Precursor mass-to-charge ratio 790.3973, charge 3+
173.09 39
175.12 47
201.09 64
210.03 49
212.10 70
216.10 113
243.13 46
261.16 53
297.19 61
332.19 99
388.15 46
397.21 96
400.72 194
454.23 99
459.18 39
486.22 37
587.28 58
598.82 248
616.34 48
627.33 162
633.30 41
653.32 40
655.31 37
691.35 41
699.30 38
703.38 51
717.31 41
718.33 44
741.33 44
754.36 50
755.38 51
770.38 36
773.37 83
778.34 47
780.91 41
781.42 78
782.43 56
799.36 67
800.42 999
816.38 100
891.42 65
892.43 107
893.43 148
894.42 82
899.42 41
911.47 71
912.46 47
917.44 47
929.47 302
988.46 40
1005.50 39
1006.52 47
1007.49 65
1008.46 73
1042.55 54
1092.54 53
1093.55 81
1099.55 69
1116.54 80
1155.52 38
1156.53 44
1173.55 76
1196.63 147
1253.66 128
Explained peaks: 173.09 [TA internal], 212.10 [GPG internal], 243.13 [LE internal], 261.16 [y2], 332.19 [y3], 397.21 [PGLE internal], 400.72 [y8²⁺], 486.22 [b10-NH3²⁺], 587.28 [b12²⁺], 598.82 [y12²⁺], 616.34 [y6], 627.33 [y13²⁺], 655.31 [b14-H2O²⁺], 691.35 [y14²⁺], 699.30 [b7-H2O], 703.38 [y7], 717.31 [b7], 799.36 [b8-NH3], 800.42 [y8], 816.38 [b8], 899.42 [b9-H2O], 911.47 [y9-H2O], 912.46 [y9-NH3], 917.44 [b9], 929.47 [y9], 988.46 [b10], 1042.55 [y10], 1116.54 [b11], 1155.52 [b12-H2O], 1156.53 [b12-NH3], 1173.55 [b12], 1196.63 [y12], 1253.66 [y13]
ID: [Carbamyl]-SQGDASKVTAQGPGLEPSGNIANK (0.60); else SQGDASK[Carbamyl]VTAQGPGLEPSGNIANK (0.35)
Source protein: Filamin-A (FLNA, P21333)
Taxon: Homo sapiens

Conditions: Sample: Homo sapiens. Experimental condition: material: glioblastoma cell line cells. Precursor fragmentation: HCD.